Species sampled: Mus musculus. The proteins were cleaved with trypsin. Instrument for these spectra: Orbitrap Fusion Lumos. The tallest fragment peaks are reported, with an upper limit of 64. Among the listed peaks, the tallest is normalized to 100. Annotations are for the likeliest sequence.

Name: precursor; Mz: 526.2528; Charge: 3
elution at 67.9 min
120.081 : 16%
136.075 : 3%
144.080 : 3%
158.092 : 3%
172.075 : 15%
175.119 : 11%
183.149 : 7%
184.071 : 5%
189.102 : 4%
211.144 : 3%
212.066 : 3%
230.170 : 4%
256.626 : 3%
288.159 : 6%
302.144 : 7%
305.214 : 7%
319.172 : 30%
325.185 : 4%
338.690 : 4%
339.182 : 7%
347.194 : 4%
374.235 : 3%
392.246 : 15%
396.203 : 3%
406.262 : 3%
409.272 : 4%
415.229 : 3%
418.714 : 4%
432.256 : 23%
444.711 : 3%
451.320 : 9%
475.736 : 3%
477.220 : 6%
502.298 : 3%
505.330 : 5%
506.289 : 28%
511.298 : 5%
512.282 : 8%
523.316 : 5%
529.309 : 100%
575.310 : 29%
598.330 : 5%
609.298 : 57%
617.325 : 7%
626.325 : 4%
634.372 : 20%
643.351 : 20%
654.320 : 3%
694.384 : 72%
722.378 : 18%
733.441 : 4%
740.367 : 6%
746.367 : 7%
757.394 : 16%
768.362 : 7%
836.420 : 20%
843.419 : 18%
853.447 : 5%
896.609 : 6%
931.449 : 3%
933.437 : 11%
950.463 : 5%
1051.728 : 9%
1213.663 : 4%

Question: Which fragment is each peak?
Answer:
120.081 F immonium
158.092 y1-NH3
175.119 y1
183.149 int(PL-CO)
211.144 int(PL)
302.144 y3-NH3
305.214 whole tag
319.172 y3
325.185 int(NPL)
392.246 b1
415.229 y4-NH3
432.256 y4
506.289 b2
511.298 y5-H2O
512.282 y5-NH3
529.309 y5
575.310 b3-H3PO4
626.325 y6-NH3
643.351 y6
722.378 b4-H3PO4
740.367 y7-NH3
757.394 y7
836.420 b5-H3PO4
950.463 b6-H3PO4

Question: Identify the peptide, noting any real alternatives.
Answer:
* (tmtpro)-SNS(ph)FNNPLGSR (confidence 0.99)

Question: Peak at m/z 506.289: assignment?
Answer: The ion observed at m/z 506.289 is b2. It represents the first 2 residues (SN), charge 1+.

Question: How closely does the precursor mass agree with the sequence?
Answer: The calculated m/z comes out at 526.2529, for an error of -0.1 ppm.

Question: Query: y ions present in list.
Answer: y1, y3, y4, y5, y6 and y7.

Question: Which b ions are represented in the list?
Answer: b1 and b2.